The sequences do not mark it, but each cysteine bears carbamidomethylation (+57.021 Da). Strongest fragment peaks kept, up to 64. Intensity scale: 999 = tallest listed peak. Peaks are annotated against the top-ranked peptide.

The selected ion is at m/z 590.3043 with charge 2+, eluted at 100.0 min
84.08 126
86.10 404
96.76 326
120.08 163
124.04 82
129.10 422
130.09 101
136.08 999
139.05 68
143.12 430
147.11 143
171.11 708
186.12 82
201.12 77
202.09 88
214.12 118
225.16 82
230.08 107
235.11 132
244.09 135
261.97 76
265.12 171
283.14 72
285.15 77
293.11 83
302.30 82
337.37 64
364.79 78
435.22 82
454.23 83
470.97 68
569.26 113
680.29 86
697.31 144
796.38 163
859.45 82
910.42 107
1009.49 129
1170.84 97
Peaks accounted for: 147.11 -> y1 | 454.23 -> y4 | 569.26 -> y5 | 697.31 -> y6 | 796.38 -> y7 | 910.42 -> y8 | 1009.49 -> y9 | 171.11 -> b2 | 129.10 -> y1-H2O | 130.09 -> y1-NH3 | 186.12 -> y2-H2O | 680.29 -> y6-NH3 | 143.12 -> a2 | 214.12 -> internal-VN | 244.09 -> internal-QD | 285.15 -> internal-AVN | 84.08 -> K-NH3 immonium | 136.08 -> Y immonium
Proposed peptide: VAVNVQDYSGK - 99%
Chemical formula: C51H82N14O18
Theoretical neutral mass: 1178.5932 Da
Mass error: +0.8 ppm
Explained intensity: 63%
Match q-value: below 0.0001
Protein match: DUF2278 family protein (TRIADDRAFT_52868, B3RMN7)
Position in protein: 55-65

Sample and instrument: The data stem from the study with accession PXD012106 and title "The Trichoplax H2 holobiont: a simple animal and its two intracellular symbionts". The sample originates from Trichoplax sp. H2. Sample conditions: material: whole animals. The sample was digested using trypsin. Peptides were fragmented with HCD and the spectra were recorded on Q Exactive.